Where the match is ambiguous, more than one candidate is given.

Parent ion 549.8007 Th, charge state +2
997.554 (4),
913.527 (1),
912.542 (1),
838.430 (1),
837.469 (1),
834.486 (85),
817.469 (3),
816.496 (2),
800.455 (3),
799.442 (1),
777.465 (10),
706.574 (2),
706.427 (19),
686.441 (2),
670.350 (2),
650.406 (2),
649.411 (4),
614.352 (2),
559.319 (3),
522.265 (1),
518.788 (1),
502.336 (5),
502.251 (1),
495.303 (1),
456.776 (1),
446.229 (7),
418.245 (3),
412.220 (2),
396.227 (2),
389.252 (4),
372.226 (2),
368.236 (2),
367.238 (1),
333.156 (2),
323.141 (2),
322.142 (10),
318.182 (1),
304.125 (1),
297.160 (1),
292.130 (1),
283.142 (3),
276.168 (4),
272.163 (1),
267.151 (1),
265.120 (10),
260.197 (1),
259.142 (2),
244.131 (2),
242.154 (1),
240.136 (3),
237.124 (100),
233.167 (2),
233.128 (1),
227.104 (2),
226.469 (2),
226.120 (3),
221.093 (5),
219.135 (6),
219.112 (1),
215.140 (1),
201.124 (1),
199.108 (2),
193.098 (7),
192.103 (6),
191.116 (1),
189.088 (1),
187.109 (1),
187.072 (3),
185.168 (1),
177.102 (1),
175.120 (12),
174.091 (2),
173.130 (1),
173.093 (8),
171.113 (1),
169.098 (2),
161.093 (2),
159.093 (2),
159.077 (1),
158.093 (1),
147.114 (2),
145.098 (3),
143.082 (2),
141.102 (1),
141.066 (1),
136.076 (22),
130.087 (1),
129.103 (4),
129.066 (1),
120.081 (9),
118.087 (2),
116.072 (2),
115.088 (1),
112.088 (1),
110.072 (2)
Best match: TFGSGFLLTR [probable]
Elemental formula: C51H79N13O14
Bonds covered: 7 of 9
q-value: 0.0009
Observed mass: 1097.587 Da
Annotation: 706.427 y6; 175.120 y1; 120.081 imm F; 502.336 y4; 389.252 y3; 649.411 y5; 276.168 y2; 997.554 y9; 372.226 y3-NH3; 259.142 y2-NH3; 158.093 y1-NH3; 112.088 imm R-NH3

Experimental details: The protease used was trypsin. MS/MS fragmentation: HCD.